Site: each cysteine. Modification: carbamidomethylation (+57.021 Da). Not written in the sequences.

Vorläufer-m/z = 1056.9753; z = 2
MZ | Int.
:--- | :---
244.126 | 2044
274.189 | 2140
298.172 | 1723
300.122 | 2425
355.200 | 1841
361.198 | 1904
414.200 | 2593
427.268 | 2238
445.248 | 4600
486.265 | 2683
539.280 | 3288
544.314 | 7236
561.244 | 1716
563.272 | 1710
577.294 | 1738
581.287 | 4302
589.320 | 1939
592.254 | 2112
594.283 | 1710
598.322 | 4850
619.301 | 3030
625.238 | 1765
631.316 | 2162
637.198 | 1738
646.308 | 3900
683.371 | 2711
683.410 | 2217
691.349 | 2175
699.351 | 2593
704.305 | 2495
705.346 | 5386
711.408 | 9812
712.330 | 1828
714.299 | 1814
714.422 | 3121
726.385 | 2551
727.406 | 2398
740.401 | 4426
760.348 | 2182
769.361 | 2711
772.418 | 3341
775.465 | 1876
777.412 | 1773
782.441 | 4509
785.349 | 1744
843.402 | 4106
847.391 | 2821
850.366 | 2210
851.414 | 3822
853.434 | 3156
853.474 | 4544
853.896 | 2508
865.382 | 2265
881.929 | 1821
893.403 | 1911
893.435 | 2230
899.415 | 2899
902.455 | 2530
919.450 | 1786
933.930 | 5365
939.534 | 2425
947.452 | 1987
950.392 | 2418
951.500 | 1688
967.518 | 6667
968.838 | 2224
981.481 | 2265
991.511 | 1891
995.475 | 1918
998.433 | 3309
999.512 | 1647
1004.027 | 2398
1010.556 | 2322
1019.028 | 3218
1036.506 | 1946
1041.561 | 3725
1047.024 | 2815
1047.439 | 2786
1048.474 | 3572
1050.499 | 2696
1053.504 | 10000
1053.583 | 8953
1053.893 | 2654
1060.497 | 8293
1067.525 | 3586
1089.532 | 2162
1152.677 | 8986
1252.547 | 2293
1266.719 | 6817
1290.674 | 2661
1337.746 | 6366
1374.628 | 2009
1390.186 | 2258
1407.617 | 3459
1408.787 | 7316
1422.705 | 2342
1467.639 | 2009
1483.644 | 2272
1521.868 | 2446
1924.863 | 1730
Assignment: FPSLWTDSMDDLSPSDATK - very likely
Mods: none
Formula: C92H137N21O34S
Mass error: +0.1 ppm
Explained intensity: 7%
Bonds covered: 5 of 18
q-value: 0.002
Fragment annotation:
445.248,b4
631.316,b5
705.346,y7
847.391,b7
1047.439,b9-18
1048.474,y10

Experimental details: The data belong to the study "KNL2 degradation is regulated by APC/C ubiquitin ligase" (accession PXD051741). The biological material was derived from Arabidopsis thaliana. Recorded for this sample: extract: IgG bead affinity purification, in-gel tryptic digest. Cleavage enzyme: trypsin. The instrument in this experiment was maXis.